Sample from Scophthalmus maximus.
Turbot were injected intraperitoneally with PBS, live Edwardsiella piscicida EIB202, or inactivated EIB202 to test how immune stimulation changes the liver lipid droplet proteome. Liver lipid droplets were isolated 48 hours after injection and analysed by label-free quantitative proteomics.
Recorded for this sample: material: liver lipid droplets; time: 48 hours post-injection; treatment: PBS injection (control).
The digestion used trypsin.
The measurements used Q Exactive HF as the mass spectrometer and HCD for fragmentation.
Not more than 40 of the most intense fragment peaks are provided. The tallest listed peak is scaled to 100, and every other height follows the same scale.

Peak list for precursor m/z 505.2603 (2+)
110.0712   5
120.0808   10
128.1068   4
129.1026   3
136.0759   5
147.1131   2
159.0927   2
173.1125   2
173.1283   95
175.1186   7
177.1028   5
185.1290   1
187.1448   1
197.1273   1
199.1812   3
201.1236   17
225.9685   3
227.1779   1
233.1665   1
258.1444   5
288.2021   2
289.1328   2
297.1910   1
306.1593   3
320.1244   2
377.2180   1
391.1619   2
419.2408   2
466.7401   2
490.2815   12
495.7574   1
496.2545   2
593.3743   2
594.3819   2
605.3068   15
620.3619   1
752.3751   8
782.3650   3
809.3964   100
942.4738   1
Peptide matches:
#1 SIGFDAIMR, probability 99%
Elemental formula: C44H72N12O13S | Monoisotopic mass: 1008.5063 Da | Precursor mass error: -0.2 ppm | Intensity explained: 84% | Bond coverage: 7 of 8 | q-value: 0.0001 | Order taken from the database: S1-I2
Ion assignments: imm(F) = 120.0808, a2 = 173.1283, y1 = 175.1186, internal AI = 185.1290, b2 = 201.1236, b3 = 258.1444, y2-17 = 289.1328, y2 = 306.1593, internal GFD = 320.1244, internal GFDA = 391.1619, y3 = 419.2408, y4 = 490.2815, prec-18^2 = 496.2545, y5 = 605.3068, y6 = 752.3751, y7 = 809.3964